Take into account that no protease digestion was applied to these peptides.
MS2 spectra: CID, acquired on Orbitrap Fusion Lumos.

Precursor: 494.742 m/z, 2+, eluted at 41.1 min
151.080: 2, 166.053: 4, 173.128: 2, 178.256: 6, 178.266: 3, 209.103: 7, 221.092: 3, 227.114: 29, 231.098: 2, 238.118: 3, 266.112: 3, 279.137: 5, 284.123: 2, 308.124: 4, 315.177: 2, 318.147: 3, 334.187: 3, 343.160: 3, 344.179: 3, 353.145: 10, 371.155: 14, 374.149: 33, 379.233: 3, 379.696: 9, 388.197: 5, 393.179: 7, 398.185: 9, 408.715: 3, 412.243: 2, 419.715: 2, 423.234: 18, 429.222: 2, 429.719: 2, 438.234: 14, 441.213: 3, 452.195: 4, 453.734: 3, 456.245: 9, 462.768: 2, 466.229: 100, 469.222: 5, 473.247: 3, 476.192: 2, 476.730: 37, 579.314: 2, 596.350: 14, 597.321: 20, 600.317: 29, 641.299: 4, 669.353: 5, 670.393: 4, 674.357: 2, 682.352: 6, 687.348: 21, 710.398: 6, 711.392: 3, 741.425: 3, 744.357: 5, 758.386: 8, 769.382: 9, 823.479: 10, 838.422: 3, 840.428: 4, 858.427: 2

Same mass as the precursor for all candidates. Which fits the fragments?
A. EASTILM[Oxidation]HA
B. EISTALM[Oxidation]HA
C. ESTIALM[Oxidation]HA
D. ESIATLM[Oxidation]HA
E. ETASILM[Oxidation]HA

Option: E; peptide: ETASILM[Oxidation]HA. How many b and y ions match? 3 for A, 2 for B, 2 for C, 2 for D and 8 for E.

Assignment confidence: 0.99
Labelled peaks: {"y(3)": 374.149, "y(2)": 227.114, "y(5)": 600.317, "y(6)": 687.348, "b(6)-H2O": 597.321, "y(4)-CH4SO": 423.234, "b(4)-H2O": 371.155, "y(7) 2+": 379.696, "int LM[Oxidation]H": 398.185, "y(7)": 758.386, "y(2)-H2O": 209.103, "y(4)-H2O": 469.222, "b(7)-H2O": 744.357, "y(6) 2+": 344.179, "b(8)-H2O 2+": 441.213, "b(3)-H2O": 284.123, "b(2)": 231.098}